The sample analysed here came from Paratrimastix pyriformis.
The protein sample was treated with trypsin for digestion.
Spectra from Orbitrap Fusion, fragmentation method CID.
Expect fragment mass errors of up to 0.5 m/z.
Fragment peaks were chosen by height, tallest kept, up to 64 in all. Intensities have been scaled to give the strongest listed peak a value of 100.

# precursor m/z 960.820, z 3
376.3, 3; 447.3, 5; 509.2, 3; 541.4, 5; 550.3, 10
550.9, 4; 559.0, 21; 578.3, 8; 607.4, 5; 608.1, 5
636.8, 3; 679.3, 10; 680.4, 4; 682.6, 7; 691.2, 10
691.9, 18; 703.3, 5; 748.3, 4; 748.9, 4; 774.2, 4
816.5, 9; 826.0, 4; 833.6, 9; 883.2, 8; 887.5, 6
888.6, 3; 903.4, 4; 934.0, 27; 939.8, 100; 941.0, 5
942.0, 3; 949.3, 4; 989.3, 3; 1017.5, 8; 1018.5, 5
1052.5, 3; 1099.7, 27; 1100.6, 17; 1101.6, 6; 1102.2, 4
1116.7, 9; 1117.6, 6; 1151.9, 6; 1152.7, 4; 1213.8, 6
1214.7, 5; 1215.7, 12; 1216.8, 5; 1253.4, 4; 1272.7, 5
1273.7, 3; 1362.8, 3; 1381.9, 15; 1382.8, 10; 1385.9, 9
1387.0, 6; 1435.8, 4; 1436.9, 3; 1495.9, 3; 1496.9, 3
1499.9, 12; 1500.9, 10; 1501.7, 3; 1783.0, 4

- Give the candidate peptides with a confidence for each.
  [TMT6plex]-M[Oxidation]YYAENVVGLNPANPDAHTMAK[TMT6plex], probability 99%

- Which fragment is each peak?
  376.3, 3 y1; 447.3, 5 y2; 509.2, 3 n/a; 541.4, 5 n/a; 550.3, 10 y14-H2O^3 or y8^2
550.9, 4 n/a; 559.0, 21 b7^2; 578.3, 8 y3; 607.4, 5 y9^2; 608.1, 5 n/a
636.8, 3 n/a; 679.3, 10 y4; 680.4, 4 y4 isotope; 682.6, 7 y11-H2O^2; 691.2, 10 y11^2
691.9, 18 n/a; 703.3, 5 n/a; 748.3, 4 n/a; 748.9, 4 n/a; 774.2, 4 n/a
816.5, 9 y5; 826.0, 4 n/a; 833.6, 9 y14^2; 883.2, 8 n/a; 887.5, 6 y6
888.6, 3 y6 isotope; 903.4, 4 b5; 934.0, 27 n/a; 939.8, 100 b15^2; 941.0, 5 n/a
942.0, 3 n/a; 949.3, 4 n/a; 989.3, 3 n/a; 1017.5, 8 b6; 1018.5, 5 b6 isotope
1052.5, 3 n/a; 1099.7, 27 y8; 1100.6, 17 y8 isotope; 1101.6, 6 n/a; 1102.2, 4 n/a
1116.7, 9 b7; 1117.6, 6 b7 isotope; 1151.9, 6 n/a; 1152.7, 4 n/a; 1213.8, 6 y9
1214.7, 5 y9 isotope; 1215.7, 12 b8; 1216.8, 5 b8 isotope; 1253.4, 4 n/a; 1272.7, 5 b9
1273.7, 3 b9 isotope; 1362.8, 3 n/a; 1381.9, 15 y11; 1382.8, 10 y11 isotope; 1385.9, 9 b10
1387.0, 6 b10 isotope; 1435.8, 4 n/a; 1436.9, 3 n/a; 1495.9, 3 y12; 1496.9, 3 y12 isotope
1499.9, 12 b11; 1500.9, 10 b11 isotope; 1501.7, 3 n/a; 1783.0, 4 n/a

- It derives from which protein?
  beta-N-acetylhexosaminidase (PAPYR_883, A0ABQ8UT37), residues 639 to 660.

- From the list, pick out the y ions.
  y1, y2, y3, y4, y5, y6, y8, y9, y11, y12 and y14.

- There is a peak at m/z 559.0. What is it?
  m/z 559.0 is labelled b7^2, which refers to the first 7 residues (MYYAENV), charge 2+.